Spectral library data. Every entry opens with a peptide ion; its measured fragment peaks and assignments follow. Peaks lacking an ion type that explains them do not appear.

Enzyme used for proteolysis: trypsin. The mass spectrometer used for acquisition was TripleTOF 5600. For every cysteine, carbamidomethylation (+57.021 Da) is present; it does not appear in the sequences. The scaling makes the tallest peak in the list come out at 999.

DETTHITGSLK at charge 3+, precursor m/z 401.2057
m/z 110.069 intensidad 955 = immonium H
m/z 129.102 intensidad 368 = y(1)-H2O
m/z 130.085 intensidad 754 = y(1)-NH3
m/z 147.110 intensidad 335 = y(1)
m/z 217.081 intensidad 751 = a(2)
m/z 239.115 intensidad 368 = int. TH
m/z 245.076 intensidad 200 = b(2)
m/z 246.107 intensidad 199 = int. TGS
m/z 347.229 intensidad 231 = y(3)
m/z 378.225 intensidad 619 = y(7) 2+
m/z 395.200 intensidad 199 = p-H2O 3+
m/z 470.261 intensidad 217 = y(9)-H2O 2+
m/z 487.279 intensidad 222 = y(5)-H2O
m/z 505.296 intensidad 999 = y(5)
m/z 618.376 intensidad 502 = y(6)
m/z 755.449 intensidad 248 = y(7)
m/z 856.496 intensidad 289 = y(8)
m/z 957.538 intensidad 685 = y(9)
Confidence in the match: confident, 99%

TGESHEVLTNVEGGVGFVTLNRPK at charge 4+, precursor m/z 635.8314
m/z 110.071 intensidad 109 = immonium H
m/z 315.162 intensidad 112 = int. TNV
m/z 485.282 intensidad 123 = int. TLNR
m/z 514.302 intensidad 130 = y(4)
m/z 516.299 intensidad 110 = y(9) 2+
m/z 627.385 intensidad 142 = y(5)
m/z 641.251 intensidad 287 = b(6)
m/z 711.413 intensidad 126 = y(6)-NH3
m/z 728.434 intensidad 787 = y(6)
m/z 736.911 intensidad 136 = y(14) 2+
m/z 737.411 intensidad 219 = y(14) 2+ isotope
m/z 740.331 intensidad 236 = b(7)
m/z 793.942 intensidad 151 = y(15) 2+
m/z 827.518 intensidad 322 = y(7)
m/z 853.409 intensidad 278 = b(8)
m/z 954.451 intensidad 226 = b(9)
m/z 974.582 intensidad 270 = y(8)
m/z 1031.602 intensidad 297 = y(9)
m/z 1050.488 intensidad 144 = b(10)-H2O
m/z 1068.500 intensidad 193 = b(10)
m/z 1167.563 intensidad 263 = b(11)
m/z 1244.702 intensidad 683 = y(12)
m/z 1270.651 intensidad 624 = p 2+
m/z 1355.729 intensidad 125 = y(13)-H2O
m/z 1373.745 intensidad 999 = y(13)
Confidence in the match: confident, 99%